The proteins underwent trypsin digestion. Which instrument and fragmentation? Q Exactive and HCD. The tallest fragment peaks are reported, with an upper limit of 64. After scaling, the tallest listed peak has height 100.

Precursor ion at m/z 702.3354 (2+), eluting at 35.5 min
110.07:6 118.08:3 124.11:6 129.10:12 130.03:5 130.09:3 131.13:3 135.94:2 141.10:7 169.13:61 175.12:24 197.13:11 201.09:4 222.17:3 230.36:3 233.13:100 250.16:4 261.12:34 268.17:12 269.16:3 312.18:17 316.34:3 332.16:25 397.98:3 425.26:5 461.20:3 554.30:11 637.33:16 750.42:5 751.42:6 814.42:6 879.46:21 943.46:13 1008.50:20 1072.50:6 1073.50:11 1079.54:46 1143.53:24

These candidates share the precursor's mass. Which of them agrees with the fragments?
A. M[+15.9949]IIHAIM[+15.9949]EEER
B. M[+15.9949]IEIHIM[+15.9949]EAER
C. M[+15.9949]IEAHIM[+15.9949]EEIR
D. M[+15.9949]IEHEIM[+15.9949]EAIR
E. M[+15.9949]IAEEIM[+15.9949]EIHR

Answer: E

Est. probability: 0.99
Annotation: 110.07 -> immonium H; 175.12 -> y1; 197.13 -> b2-CH4SO; 201.09 -> internal AE; 233.13 -> a2; 261.12 -> b2; 268.17 -> b3-CH4SO; 312.18 -> y2; 332.16 -> b3; 425.26 -> y3; 461.20 -> b4; 554.30 -> y4; 637.33 -> y5-CH4SO; 750.42 -> y6-CH4SO; 814.42 -> y6; 879.46 -> y7-CH4SO; 943.46 -> y7; 1008.50 -> y8-CH4SO; 1072.50 -> y8; 1079.54 -> y9-CH4SO; 1143.53 -> y9